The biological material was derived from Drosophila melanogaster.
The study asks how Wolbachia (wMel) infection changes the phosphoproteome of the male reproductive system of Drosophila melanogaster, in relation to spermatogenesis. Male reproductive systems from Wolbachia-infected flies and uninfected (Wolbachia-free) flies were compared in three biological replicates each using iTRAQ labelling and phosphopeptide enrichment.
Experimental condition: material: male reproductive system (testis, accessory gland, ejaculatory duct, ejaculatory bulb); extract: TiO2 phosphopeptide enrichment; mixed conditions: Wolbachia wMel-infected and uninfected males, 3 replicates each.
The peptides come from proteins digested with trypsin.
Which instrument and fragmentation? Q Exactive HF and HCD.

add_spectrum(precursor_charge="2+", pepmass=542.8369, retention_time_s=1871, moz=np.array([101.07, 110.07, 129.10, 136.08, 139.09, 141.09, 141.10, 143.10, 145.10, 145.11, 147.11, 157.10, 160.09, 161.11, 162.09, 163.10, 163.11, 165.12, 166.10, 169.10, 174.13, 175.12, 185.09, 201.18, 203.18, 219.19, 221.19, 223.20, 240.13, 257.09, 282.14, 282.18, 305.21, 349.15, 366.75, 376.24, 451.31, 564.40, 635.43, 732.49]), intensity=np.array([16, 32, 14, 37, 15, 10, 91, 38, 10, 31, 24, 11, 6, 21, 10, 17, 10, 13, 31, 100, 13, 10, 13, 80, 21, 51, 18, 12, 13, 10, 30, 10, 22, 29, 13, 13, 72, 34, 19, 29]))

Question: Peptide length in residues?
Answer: 8 residues in total.

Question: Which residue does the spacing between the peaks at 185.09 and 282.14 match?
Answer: The residue matching the gap of 97.05 is proline (P), residue mass 97.05.

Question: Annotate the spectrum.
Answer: y1 +K[iTRAQ8plex] 451.31, y2 +L 564.40, y3 +A 635.43, y4 +P 732.49, y4++ 366.75, b2 +[Acetyl]-AA 185.09, b3 +P 282.14, a2 157.10, internal-APA 240.13, internal-PAL 282.18, intact tag 305.21

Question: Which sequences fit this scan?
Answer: [Acetyl]-AAPAPALK[iTRAQ8plex], probability 0.99

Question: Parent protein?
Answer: MIP21378p (D5AEL7), residues 2 to 9; it is shared, with other genes numbering 1.

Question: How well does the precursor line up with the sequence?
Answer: By calculation the m/z is 542.8370, which means an error of -0.2 ppm.

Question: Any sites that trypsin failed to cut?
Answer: Missed cleavages: none.